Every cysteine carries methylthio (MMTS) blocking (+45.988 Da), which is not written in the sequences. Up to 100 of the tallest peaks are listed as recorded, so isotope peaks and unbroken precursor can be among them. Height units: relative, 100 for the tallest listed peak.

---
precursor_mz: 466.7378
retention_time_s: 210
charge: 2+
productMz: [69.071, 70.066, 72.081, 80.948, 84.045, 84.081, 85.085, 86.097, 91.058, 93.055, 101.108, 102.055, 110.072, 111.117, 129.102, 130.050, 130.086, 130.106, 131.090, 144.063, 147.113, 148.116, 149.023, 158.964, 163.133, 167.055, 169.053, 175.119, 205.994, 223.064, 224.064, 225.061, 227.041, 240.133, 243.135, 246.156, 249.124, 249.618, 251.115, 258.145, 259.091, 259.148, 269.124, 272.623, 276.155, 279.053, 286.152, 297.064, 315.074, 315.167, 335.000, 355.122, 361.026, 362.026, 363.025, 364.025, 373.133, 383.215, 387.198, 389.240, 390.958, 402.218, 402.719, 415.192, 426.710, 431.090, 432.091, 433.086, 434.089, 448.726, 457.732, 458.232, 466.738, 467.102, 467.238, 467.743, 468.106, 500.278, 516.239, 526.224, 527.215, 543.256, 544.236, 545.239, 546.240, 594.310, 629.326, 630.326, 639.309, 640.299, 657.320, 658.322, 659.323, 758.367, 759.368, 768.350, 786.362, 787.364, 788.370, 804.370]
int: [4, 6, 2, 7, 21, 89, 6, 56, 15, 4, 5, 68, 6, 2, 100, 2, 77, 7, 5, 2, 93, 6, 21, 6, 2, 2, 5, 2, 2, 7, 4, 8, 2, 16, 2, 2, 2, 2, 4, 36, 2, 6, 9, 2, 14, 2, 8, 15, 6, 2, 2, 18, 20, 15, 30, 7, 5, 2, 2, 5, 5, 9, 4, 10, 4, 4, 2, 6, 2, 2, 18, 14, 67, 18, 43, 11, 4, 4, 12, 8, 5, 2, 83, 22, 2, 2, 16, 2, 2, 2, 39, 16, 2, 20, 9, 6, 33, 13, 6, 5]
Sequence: EREEIEK
Match confidence: 0.70
Close rivals: ERQ[Deamidated]ELEK (0.10)
More than one peptide fits the precursor and some of the fragments.
Neutral mass: 931.461 Da
Explained peaks for the first candidate: imm(E-18) = 84.045, imm(K-17) = 84.081, imm(K-17) M+1 = 85.085, imm(L/I) = 86.097, imm(K) = 101.108, a1 = 102.055, y1-18 = 129.102, y1-17 = 130.086, y1-18 M+1 = 130.106, y1-17 M+1 = 131.090, y1 = 147.113, y1 M+1 = 148.116, internal EI = 243.135, y2-18 = 258.145, internal EE = 259.091, y2-18 M+1 = 259.148, b2-17 = 269.124, b4^2+ = 272.623, y2 = 276.155, b2 = 286.152, a3 = 387.198, y3 = 389.240, y6^2+ = 402.218, y6^2+ M+1 = 402.719, b3 = 415.192, precursor-18^2+ = 457.732, precursor-18^2+ M+1 = 458.232, precursor^2+ = 466.738, precursor^2+ M+1 = 467.238, precursor^2+ M+2 = 467.743, y4-18 = 500.278, a4 = 516.239, b4-18 = 526.224, b4-17 = 527.215, b4 = 544.236, b4 M+1 = 545.239, b4 M+2 = 546.240, a5 = 629.326, a5 M+1 = 630.326, b5-18 = 639.309, b5-17 = 640.299, b5 = 657.320, b5 M+1 = 658.322, b5 M+2 = 659.323, a6 = 758.367, a6 M+1 = 759.368, b6-18 = 768.350, b6 = 786.362, b6 M+1 = 787.364, b6 M+2 = 788.370

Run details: The sample was obtained from Homo sapiens. Sample conditions: material: nuclear extract of leukemia cells; extract: BRD4 immunopurification, on-bead digest. The proteins had been digested by trypsin. Mass spectrometer Q Exactive, fragmentation HCD.